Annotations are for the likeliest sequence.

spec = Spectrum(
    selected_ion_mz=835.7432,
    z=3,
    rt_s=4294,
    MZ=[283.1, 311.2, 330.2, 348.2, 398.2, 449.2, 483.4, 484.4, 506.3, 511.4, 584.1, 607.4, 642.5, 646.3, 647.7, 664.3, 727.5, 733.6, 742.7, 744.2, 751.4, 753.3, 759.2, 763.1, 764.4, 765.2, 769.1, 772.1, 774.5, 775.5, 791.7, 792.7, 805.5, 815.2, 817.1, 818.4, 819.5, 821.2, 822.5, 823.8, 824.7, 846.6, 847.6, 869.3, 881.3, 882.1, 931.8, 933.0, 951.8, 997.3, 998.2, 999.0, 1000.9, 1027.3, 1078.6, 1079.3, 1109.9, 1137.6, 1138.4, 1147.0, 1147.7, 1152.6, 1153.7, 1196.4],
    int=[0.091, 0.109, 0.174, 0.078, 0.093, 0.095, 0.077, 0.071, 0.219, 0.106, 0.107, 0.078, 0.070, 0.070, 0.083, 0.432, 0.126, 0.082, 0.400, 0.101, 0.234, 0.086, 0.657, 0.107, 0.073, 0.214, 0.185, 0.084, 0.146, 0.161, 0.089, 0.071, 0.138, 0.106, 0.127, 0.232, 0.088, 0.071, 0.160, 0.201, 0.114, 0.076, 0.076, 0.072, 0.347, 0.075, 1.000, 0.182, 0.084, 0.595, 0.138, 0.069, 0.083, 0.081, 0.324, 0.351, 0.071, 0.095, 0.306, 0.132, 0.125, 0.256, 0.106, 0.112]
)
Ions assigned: y(3) +NM[Carbamidomethyl]K = 449.2, y(4) +G = 506.3, y(5) +T = 607.4, y(6) +G = 664.3, y(7) +S = 751.4, y(8) +A = 822.5, y(23)(2+) = 1147.0, b(11) = 1137.6, b(15)(2+) = 727.5, b(21)(2+) = 1000.9, y(6)-H2O = 646.3, b(16)-H2O(2+) = 769.1, y(16)(2+) or y(8)-NH3 = 805.5
Interpretation: VIPAADLSEQISTAGTEASGTGNM[Carbamidomethyl]K
Est. probability: 0.65
Other possibilities: VIPAADLSEQISTAGTEASGTGNMK[Carbamidomethyl] (0.10); something else (0.25)
These differ only in where the modification sits.

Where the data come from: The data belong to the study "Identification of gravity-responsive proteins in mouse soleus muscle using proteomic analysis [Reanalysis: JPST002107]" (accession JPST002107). Organism: Mus musculus. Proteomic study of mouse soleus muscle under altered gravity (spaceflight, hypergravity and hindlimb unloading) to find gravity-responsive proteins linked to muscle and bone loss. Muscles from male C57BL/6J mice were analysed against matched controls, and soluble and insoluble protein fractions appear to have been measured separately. Experimental condition: strain: C57BL/6J; material: soleus muscle; treatment: spaceflight. Digestion of the proteins employed trypsin. Acquisition instrument: LTQ Orbitrap Elite. Fragment masses are of low resolution, good to about 0.5 m/z.